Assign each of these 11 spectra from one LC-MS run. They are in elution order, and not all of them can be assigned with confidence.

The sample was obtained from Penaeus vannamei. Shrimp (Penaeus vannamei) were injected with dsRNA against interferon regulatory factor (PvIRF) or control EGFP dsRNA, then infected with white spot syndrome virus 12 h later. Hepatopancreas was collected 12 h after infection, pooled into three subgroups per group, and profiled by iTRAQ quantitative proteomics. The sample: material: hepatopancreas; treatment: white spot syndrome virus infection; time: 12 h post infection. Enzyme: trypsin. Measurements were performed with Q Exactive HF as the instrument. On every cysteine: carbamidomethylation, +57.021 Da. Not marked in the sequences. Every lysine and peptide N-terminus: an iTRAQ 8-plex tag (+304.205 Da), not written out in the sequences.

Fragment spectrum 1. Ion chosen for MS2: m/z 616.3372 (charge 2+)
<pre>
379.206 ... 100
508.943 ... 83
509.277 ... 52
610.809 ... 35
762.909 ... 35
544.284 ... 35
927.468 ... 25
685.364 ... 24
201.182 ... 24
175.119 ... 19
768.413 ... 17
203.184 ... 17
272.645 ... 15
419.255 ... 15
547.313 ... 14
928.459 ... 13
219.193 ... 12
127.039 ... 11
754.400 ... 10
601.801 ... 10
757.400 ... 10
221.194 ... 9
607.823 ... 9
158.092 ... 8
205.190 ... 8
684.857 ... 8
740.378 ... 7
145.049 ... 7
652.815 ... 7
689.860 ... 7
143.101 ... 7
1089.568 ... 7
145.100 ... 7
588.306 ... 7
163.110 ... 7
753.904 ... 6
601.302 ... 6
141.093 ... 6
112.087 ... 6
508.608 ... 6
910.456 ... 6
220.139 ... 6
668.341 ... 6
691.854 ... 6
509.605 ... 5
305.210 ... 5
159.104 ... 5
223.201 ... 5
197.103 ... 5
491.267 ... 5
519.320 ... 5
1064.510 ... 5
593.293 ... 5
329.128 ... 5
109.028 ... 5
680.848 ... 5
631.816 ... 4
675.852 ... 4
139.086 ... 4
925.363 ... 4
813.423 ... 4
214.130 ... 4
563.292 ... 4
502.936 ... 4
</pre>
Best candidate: NQPPTQSR [0.60]
Assigned peaks: 175.119 is y1; 588.306 is y5; 685.364 is y6; 813.423 is y7; 419.255 is b1; 547.313 is b2; 158.092 is y1-NH3; 668.341 is y6-NH3; 519.320 is a2; 607.823 is prec-NH3²⁺; 112.087 is Imm-R-NH3; 305.210 is tag ion

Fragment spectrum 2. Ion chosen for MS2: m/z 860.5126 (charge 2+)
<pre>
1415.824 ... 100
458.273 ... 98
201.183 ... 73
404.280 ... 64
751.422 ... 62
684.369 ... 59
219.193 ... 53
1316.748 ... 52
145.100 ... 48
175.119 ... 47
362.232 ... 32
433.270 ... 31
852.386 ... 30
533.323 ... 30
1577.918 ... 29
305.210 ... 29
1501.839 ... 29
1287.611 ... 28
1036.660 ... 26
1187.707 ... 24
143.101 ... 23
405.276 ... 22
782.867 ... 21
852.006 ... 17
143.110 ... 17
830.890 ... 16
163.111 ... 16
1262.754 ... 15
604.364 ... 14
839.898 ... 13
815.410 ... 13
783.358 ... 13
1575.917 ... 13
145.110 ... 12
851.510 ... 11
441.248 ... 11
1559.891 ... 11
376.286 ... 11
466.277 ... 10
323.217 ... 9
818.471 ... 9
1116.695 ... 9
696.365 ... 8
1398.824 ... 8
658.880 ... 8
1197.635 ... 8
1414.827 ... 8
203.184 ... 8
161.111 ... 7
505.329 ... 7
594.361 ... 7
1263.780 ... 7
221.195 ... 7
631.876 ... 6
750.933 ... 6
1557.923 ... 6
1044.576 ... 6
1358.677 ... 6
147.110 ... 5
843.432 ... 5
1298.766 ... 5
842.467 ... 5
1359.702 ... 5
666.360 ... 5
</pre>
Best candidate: VEAKPEPSVR [0.80]
Assigned peaks: 175.119 is y1; 458.273 is y4; 684.369 is y6; 1187.707 is y8; 594.361 is y8²⁺; 1316.748 is y9; 658.880 is y9²⁺; 404.280 is b1; 533.323 is b2; 604.364 is b3; 1036.660 is b4; 1262.754 is b6; 631.876 is b6²⁺; 441.248 is y4-NH3; 666.360 is y6-H2O; 1116.695 is b5-NH3; 376.286 is a1; 505.329 is a2; 851.510 is prec-H2O²⁺; 852.006 is prec-NH3²⁺

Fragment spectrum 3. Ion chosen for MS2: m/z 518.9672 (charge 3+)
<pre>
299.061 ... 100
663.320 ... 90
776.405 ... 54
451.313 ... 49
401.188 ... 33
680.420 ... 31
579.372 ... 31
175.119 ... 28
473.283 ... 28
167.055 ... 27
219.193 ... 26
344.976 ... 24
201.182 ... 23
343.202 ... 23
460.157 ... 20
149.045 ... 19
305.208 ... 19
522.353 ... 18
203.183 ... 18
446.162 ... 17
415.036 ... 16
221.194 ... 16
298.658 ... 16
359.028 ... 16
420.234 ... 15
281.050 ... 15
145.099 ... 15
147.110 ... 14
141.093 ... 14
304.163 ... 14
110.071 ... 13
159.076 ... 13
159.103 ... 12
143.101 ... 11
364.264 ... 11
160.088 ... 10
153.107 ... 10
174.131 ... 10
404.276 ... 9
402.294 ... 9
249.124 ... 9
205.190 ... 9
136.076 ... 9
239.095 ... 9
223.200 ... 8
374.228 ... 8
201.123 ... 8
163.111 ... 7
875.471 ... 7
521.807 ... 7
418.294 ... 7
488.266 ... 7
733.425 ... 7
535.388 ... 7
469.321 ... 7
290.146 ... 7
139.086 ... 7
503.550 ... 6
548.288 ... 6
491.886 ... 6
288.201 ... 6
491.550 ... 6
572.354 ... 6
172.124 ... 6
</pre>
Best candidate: DGADLVTGAK [0.99]
Explained intensity: 29%
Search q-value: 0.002
Assigned peaks: 451.313 is y1; 522.353 is y2; 579.372 is y3; 680.420 is y4; 420.234 is b1; 548.288 is b3; 663.320 is b4; 776.405 is b5; 875.471 is b6; 305.208 is tag ion

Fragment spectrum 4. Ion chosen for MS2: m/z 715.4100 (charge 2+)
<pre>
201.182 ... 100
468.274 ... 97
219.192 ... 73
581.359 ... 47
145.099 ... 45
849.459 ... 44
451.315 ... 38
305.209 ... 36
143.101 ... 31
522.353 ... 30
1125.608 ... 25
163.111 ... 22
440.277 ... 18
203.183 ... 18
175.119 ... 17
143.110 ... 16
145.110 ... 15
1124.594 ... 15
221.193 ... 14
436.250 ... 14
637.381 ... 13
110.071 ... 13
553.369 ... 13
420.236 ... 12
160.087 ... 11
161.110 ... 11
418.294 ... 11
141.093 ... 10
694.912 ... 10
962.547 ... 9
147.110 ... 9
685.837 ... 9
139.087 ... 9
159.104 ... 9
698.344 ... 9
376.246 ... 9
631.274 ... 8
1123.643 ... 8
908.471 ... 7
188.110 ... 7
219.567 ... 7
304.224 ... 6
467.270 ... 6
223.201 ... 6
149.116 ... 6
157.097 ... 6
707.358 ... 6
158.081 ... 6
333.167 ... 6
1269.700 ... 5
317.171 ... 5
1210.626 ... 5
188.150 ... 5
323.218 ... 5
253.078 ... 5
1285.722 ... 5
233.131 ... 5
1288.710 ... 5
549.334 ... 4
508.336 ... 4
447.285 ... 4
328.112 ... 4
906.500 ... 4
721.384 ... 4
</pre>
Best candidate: YIPDDAK [0.45]
Assigned peaks: 451.315 is y1; 522.353 is y2; 637.381 is y3; 849.459 is y5; 962.547 is y6; 468.274 is b1; 581.359 is b2; 908.471 is b5; 440.277 is a1; 553.369 is a2; 328.112 is int PDD; 305.209 is tag ion

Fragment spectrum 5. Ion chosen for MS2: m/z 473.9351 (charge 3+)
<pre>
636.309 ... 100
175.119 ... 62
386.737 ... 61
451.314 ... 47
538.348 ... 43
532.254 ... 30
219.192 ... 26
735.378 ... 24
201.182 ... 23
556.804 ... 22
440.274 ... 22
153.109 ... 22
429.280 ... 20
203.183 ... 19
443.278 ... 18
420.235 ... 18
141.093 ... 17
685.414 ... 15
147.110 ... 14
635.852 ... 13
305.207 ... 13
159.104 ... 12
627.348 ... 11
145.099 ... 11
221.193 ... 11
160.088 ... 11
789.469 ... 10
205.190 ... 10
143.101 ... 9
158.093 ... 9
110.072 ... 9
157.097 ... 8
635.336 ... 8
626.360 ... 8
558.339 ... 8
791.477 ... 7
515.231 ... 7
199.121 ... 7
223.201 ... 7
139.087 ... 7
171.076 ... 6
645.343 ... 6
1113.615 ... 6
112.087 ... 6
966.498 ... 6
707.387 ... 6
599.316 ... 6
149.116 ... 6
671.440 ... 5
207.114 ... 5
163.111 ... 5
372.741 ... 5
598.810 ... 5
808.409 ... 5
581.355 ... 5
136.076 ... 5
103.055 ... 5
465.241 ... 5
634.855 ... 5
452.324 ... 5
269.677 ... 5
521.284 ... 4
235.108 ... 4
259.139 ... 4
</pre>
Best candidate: DTDVFSK [0.85]
Explained intensity: 28%
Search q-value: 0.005
Assigned peaks: 451.314 is y1; 538.348 is y2; 269.677 is y2²⁺; 685.414 is y3; 420.235 is b1; 521.284 is b2; 636.309 is b3; 735.378 is b4; 707.387 is a4

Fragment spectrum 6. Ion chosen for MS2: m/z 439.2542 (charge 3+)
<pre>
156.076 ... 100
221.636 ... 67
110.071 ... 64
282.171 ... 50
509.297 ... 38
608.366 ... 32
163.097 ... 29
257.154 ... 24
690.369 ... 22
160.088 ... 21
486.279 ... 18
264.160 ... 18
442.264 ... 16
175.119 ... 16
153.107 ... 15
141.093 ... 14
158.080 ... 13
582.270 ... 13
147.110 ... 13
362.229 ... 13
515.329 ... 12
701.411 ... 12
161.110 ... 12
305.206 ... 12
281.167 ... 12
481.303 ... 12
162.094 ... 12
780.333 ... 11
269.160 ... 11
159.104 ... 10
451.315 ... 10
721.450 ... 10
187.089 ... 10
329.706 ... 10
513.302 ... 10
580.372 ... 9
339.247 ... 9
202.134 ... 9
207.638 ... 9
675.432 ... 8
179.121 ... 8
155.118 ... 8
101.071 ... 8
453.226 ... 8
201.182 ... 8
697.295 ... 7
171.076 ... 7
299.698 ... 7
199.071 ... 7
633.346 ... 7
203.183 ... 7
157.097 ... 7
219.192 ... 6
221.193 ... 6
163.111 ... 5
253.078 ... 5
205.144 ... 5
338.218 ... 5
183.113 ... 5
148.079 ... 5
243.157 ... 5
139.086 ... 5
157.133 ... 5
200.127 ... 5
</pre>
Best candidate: HAIGSGGRTR [0.40]
Assigned peaks: 175.119 is y1; 633.346 is y6; 690.369 is y7; 442.264 is b1; 221.636 is b1²⁺; 513.302 is b2; 257.154 is b2²⁺; 608.366 is b3-H2O; 110.071 is Imm-H; 305.206 is tag ion

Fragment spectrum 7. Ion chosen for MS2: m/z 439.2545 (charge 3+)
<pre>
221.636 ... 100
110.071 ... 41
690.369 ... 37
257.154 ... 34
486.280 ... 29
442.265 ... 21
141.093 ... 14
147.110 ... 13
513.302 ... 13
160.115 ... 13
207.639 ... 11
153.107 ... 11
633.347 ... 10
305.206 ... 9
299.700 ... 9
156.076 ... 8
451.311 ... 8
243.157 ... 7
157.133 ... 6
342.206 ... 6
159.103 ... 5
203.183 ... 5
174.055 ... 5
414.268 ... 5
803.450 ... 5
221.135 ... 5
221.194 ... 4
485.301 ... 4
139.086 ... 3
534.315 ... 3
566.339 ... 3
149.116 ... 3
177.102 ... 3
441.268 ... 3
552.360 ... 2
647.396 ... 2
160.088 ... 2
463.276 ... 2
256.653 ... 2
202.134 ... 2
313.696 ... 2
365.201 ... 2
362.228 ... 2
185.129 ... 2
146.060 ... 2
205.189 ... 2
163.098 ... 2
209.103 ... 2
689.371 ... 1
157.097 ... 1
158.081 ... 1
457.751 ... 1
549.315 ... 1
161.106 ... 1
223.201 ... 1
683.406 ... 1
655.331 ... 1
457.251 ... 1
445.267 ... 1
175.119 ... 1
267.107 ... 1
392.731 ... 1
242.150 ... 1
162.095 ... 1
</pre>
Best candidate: unassigned

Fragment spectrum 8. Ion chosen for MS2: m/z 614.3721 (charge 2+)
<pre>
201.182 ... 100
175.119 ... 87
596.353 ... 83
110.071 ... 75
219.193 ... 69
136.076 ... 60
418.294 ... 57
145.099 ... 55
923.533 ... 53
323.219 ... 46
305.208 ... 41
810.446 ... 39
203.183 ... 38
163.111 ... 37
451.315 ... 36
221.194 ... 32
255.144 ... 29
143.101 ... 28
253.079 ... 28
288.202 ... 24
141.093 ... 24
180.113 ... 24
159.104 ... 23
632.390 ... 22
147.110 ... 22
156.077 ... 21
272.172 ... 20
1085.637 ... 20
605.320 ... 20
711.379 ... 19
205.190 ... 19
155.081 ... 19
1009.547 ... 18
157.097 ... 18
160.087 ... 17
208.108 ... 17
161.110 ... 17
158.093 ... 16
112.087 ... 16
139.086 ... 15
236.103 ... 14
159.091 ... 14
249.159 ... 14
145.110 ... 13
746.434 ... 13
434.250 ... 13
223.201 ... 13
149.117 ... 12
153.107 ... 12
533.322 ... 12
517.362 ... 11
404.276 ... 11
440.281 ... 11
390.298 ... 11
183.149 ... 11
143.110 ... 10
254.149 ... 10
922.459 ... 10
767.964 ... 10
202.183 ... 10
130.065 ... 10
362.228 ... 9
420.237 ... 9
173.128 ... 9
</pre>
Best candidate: IVDGGPIPR [0.90]
Explained intensity: 25%
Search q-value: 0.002
Assigned peaks: 175.119 is y1; 272.172 is y2; 596.353 is y6; 711.379 is y7; 810.446 is y8; 418.294 is b1; 517.362 is b2; 632.390 is b3; 746.434 is b5; 158.093 is y1-NH3; 255.144 is y2-NH3; 390.298 is a1; 112.087 is Imm-R-NH3

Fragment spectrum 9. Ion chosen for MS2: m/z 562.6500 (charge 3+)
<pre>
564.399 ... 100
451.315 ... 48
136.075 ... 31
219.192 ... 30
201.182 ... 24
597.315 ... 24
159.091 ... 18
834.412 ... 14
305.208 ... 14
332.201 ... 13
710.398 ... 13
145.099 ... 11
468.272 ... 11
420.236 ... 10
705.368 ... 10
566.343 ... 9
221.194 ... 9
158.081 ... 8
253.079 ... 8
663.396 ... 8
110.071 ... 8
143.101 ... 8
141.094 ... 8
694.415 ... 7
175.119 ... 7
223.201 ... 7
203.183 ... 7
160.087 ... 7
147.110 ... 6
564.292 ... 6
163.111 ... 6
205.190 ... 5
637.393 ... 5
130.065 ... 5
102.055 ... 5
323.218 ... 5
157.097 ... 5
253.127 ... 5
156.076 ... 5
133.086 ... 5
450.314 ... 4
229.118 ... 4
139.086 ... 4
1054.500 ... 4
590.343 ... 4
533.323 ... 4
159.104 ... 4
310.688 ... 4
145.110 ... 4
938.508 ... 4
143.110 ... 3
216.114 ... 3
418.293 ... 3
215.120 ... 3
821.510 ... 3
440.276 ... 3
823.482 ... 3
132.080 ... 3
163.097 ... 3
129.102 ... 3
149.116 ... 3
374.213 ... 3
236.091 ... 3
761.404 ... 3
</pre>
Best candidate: no reliable match

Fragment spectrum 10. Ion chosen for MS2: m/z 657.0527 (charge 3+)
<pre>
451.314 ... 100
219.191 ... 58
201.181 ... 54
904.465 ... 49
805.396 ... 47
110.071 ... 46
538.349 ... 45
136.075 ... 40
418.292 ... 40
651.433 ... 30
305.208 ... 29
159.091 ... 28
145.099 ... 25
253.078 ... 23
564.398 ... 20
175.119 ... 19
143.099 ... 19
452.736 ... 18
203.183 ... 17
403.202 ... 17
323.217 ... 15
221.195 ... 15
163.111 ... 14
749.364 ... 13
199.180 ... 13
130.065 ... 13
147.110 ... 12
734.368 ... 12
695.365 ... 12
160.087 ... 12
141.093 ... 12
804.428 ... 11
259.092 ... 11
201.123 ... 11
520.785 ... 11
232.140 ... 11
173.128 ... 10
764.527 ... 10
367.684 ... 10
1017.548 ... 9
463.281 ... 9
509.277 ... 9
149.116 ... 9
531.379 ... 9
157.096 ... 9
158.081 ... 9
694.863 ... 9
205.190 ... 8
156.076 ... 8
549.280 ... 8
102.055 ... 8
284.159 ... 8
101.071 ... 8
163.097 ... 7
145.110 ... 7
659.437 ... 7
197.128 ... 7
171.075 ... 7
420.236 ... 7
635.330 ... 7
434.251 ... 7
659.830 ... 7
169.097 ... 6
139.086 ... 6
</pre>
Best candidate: EDQGAVLSTLLSK [0.99]
Explained intensity: 27%
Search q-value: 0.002
Assigned peaks: 451.314 is y1; 538.349 is y2; 651.433 is y3; 434.251 is b1; 549.280 is b2; 805.396 is b5; 904.465 is b6; 1017.548 is b7; 101.071 is Imm-Q; 102.055 is Imm-E

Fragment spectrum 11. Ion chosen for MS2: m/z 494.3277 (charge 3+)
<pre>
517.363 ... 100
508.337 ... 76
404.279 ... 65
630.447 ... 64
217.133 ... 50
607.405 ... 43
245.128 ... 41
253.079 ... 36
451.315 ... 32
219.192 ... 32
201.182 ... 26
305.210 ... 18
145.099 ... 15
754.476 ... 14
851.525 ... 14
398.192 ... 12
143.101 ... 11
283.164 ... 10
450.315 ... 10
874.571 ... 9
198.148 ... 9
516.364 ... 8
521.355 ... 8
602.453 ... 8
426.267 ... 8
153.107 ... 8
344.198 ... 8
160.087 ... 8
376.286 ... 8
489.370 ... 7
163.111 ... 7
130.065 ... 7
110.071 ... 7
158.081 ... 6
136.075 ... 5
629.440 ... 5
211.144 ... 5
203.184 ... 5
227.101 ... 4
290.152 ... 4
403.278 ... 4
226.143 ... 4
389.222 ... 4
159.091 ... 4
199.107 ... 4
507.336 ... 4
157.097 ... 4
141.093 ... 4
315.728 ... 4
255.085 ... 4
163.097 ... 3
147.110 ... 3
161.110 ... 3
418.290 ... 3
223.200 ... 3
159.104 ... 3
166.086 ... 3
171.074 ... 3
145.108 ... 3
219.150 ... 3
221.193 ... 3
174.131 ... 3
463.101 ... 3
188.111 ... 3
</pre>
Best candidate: VLIPFVGK [0.99]
Explained intensity: 64%
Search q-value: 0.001
Assigned peaks: 451.315 is y1; 508.337 is y2; 607.405 is y3; 754.476 is y4; 851.525 is y5; 426.267 is y5²⁺; 404.279 is b1; 517.363 is b2; 630.447 is b3; 874.571 is b5; 376.286 is a1; 489.370 is a2; 602.453 is a3; 157.097 is int VG; 211.144 is int IP; 217.133 is int PF-CO; 245.128 is int PF; 344.198 is int PFV; 305.210 is tag ion